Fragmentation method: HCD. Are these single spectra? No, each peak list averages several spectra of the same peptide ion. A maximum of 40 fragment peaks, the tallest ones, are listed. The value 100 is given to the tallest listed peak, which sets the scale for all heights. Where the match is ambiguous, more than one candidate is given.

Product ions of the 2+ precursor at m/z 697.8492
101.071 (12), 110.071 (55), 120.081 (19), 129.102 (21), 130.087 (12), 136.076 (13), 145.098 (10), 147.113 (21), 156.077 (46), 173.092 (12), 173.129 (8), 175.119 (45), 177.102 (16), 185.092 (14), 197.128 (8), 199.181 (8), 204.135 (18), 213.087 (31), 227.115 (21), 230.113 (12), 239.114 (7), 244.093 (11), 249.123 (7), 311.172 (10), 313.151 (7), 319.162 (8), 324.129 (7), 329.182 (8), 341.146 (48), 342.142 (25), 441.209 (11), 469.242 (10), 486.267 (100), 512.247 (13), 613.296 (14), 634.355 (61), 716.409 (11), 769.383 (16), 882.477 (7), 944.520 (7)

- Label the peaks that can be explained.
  {"y1 +H": 156.077, "y2 +A": 227.115, "y3 +D": 342.142, "y4 +V": 441.209, "y5 +A": 512.247, "y6 +T": 613.296, "y8 +GV": 769.383, "y9 +L": 882.477, "b2 +AT": 173.092, "y3-H2O": 324.129, "a2": 145.098, "internal GVTA": 329.182, "internal PDQ": 341.146, "imm(Q)": 101.071, "imm(H)": 110.071}

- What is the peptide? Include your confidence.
  ATPDQLGVTAVDAH (near certain, 99%)

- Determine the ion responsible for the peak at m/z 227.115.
  m/z 227.115 = y2; the last 2 residues (AH), charge 1+.

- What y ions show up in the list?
  y1, y2, y3, y4, y5, y6, y8 and y9.

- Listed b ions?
  b2.

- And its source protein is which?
  Periplasmic murein peptide-binding protein MppA (mppA, P77348), residues 151 to 164.